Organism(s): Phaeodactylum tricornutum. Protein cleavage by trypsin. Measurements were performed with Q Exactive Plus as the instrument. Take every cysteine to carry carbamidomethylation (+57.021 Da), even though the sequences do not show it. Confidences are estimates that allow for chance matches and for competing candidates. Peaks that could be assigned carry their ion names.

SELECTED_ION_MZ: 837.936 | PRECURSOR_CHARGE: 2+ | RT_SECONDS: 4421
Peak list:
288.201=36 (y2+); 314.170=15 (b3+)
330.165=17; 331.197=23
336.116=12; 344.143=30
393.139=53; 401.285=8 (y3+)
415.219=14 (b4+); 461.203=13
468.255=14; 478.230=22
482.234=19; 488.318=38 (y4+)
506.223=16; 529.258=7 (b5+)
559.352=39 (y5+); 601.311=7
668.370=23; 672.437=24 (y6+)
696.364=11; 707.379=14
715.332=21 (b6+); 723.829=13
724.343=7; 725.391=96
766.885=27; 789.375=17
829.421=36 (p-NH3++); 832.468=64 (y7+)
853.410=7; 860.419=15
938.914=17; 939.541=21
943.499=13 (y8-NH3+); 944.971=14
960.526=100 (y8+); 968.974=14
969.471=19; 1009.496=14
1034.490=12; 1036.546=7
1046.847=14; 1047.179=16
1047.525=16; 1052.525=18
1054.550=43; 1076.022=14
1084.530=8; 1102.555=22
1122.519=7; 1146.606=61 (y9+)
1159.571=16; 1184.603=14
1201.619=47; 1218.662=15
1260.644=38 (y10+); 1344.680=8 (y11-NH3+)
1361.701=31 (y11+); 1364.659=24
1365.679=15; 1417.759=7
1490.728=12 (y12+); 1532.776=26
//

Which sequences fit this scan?
#1 ALETNWQCLASLIR [0.99]
Probably co-isolated: GGYDLDVSELFDGNNKFIADKLAGDPAYFDTLGTVHSPK/5 at m/z 838.21, with 331.197: y3+; 393.139: b4+; 468.255: y4+; 506.223: b5+; 668.370: y6+; 725.391: y7+; 1054.550: y10+; 1201.619: y11+; 1532.776: y14+